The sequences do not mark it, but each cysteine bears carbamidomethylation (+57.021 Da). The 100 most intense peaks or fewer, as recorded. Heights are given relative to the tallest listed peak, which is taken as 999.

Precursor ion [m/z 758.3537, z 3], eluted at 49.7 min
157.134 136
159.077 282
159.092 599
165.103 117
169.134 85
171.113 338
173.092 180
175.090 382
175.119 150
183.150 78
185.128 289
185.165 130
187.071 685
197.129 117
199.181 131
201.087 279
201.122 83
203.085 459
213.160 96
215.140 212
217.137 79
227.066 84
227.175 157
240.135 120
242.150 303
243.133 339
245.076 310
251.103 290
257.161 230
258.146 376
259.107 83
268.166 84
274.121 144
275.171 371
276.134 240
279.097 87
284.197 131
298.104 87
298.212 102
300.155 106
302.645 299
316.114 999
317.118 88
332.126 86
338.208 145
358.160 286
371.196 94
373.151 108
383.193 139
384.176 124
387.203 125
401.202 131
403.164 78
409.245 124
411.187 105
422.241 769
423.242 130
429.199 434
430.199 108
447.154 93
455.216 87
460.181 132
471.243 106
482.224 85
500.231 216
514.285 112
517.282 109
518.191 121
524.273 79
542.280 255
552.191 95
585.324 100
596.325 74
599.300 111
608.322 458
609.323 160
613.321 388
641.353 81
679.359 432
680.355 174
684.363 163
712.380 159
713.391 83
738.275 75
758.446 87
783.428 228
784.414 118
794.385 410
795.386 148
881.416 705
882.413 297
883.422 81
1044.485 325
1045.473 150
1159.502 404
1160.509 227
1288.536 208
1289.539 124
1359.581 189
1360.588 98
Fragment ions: 316.114 -> b3, 422.241 -> y3, 881.416 -> y7, 187.071 -> b2, 159.092 -> imm W, 203.085 -> int(AM), 608.322 -> y4, 429.199 -> b4, 679.359 -> y5, 794.385 -> y6, 1159.502 -> y9, 613.321 -> b6, 175.090 -> int(AM-CO), 258.146 -> y2-NH3, 275.171 -> y2, 243.133 -> int(EL), 171.113 -> int(AV), 1044.485 -> y8, 245.076 -> int(DE), 242.150 -> int(AVA), 882.413 -> y7+i, 251.103 -> int(YS), 185.128 -> int(LA), 358.160 -> int(DEL), 159.077 -> a2, 201.087 -> int(AE), 542.280 -> b5, 276.134 -> int(FQ), 257.161 -> y2-H2O, 783.428 -> b8, 1160.509 -> y9+i, 215.140 -> int(EL-CO), 1288.536 -> y10, 1359.581 -> y11, 173.092 -> int(AE-CO), 609.323 -> y4+i, 712.380 -> b7, 227.175 -> int(LL), 795.386 -> y6+i, 274.121 -> int(AMA), 157.134 -> int(LA-CO), 460.181 -> int(SDAW), 199.181 -> int(LL-CO), 284.197 -> int(LAV), 401.202 -> a4, 423.242 -> y3+i, 1289.539 -> y10+i, 514.285 -> a5, 373.151 -> int(DAW), 430.199 -> b4+i, 471.243 -> int(DELL), 411.187 -> b4-H2O, 298.212 -> int(LLA), 585.324 -> a6, 1360.588 -> y11+i, 447.154 -> int(MAED), 317.118 -> b3+i, 298.104 -> b3-H2O, 279.097 -> int(DY), 332.126 -> int(MAE), 227.066 -> int(DE-H2O), 883.422 -> y7+2i, 524.273 -> b5-H2O, 403.164 -> int(AMAE)
Rank 1: ADELLAVAMAEDYSDAWFQK
Confidence: confident
Could also be: none found
Modifications: none; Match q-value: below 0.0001; Order not shown by the fragments: A1-D2, Q19-K20

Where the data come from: The sample was prepared from Echinococcus multilocularis. Sample conditions: material: metacestode vesicle tissue; method: nanoLC C18, Q Exactive, data-dependent label-free. Protein digestion was performed with trypsin. Fragmentation mode: HCD.